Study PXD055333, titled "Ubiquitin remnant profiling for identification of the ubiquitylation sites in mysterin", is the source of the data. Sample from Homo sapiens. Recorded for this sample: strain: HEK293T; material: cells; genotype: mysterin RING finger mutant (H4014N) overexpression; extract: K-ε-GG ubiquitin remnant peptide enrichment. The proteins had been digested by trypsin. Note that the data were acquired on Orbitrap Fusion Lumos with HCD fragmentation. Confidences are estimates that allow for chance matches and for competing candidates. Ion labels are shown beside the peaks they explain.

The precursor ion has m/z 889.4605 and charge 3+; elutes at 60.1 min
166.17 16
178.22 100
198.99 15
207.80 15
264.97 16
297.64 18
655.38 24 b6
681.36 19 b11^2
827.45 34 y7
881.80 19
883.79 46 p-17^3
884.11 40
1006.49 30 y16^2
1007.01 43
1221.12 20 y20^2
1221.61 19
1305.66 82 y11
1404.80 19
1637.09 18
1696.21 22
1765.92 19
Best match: KPTSQIPETK[GG]HPFSFPLENQAR
Certainty: low, 60%
Other candidates: none of these [low, 40%]
Measured neutral mass: 2665.360 Da